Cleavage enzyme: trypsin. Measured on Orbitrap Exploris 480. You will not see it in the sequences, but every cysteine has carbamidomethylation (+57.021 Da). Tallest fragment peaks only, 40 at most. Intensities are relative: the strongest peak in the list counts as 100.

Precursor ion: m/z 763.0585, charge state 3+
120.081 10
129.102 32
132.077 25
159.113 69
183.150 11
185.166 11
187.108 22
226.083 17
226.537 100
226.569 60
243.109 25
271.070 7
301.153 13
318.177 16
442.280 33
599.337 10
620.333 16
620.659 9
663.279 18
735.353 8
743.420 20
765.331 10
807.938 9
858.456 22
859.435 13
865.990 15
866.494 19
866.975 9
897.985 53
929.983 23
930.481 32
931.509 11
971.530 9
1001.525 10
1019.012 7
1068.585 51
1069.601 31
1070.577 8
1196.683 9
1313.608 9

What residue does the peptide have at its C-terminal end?
Residue: arginine (R).

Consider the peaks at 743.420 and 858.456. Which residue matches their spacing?
The spacing comes out at 115.036. That corresponds to aspartate (D), residue mass 115.027.

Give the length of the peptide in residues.
Its length is 21 residues.

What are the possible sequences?
- SVNQPM(ox)M(ox)TGIKPIDAMVPIGR | 99%

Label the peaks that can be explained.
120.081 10 unknown
129.102 32 unknown
132.077 25 unknown
159.113 69 a2
183.150 11 unknown
185.166 11 unknown
187.108 22 b2
226.083 17 unknown
226.537 100 unknown
226.569 60 unknown
243.109 25 unknown
271.070 7 unknown
301.153 13 b3
318.177 16 unknown
442.280 33 y4
599.337 10 unknown
620.333 16 unknown
620.659 9 unknown
663.279 18 unknown
735.353 8 unknown
743.420 20 y7
765.331 10 unknown
807.938 9 y15(2+)
858.456 22 y8
859.435 13 unknown
865.990 15 unknown
866.494 19 unknown
866.975 9 unknown
897.985 53 y17-CH4SO(2+)
929.983 23 y17(2+)
930.481 32 y17(2+) isotope
931.509 11 unknown
971.530 9 y9
1001.525 10 unknown
1019.012 7 unknown
1068.585 51 y10
1069.601 31 unknown
1070.577 8 unknown
1196.683 9 y11
1313.608 9 unknown

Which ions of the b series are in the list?
b2 and b3.

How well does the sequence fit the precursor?
The theoretical m/z is 763.0584, which gives an error of +0.1 ppm.

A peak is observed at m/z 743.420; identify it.
mz=743.420; ion=y7; description=the last 7 residues (AMVPIGR), charge 1+